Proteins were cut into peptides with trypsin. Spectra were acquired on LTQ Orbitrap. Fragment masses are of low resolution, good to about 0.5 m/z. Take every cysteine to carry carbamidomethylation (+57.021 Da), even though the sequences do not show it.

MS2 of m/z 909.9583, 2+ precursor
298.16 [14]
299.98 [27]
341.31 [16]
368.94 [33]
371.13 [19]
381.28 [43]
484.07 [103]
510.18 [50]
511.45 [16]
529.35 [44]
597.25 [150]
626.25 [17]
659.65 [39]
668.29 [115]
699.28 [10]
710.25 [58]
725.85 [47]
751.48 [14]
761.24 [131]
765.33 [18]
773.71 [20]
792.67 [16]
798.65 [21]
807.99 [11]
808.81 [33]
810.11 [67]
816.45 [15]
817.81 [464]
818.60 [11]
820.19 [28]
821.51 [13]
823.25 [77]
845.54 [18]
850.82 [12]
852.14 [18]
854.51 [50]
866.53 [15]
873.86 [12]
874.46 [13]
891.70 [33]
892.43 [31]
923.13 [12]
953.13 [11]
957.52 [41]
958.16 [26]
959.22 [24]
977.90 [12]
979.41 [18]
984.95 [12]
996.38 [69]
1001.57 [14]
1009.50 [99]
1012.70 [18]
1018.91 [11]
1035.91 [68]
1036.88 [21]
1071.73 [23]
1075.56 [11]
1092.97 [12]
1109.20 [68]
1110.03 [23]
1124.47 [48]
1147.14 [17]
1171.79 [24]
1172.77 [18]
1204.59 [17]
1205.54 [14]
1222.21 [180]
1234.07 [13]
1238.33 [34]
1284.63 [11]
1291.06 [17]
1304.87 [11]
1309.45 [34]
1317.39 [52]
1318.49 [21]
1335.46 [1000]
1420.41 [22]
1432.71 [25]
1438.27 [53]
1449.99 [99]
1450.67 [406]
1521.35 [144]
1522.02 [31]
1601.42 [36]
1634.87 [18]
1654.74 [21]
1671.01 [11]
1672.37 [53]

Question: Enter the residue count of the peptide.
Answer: Peptide length = 17 residues.

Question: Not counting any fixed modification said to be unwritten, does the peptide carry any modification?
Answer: The answer is no.

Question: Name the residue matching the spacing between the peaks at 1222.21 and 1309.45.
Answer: The gap equals 87.24 and corresponds to serine (S), which has a residue mass of 87.03.

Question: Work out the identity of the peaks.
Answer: 381.28 y3, 510.18 y4, 597.25 y5, 710.25 y6, 823.25 y7, 1009.50 y9, 1124.47 y10, 1238.33 y11, 1335.46 y12, 668.29 y12²⁺, 1450.67 y13, 725.85 y13²⁺, 1521.35 y14, 761.24 y14²⁺, 817.81 y15²⁺, 368.94 b4, 484.07 b5, 810.11 b8, 996.38 b10, 1109.20 b11, 1222.21 b12, 1309.45 b13, 1601.42 b15, 1317.39 y12-H2O, 1420.41 b14-H2O, 1654.74 b16-H2O, 1110.03 b11 M+1

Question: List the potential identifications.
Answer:
1) AILADPNDGELLSEYAK 0.99

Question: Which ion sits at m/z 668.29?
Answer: The ion y12²⁺ gives the peak at m/z 668.29; it corresponds to the last 12 residues (PNDGELLSEYAK), charge 2+.

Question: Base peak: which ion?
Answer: That peak, m/z 1335.46, is y12: the last 12 residues (PNDGELLSEYAK), charge 1+.

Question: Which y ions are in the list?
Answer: y3, y4, y5, y6, y7, y9, y10, y11, y12, y13, y14 and y15.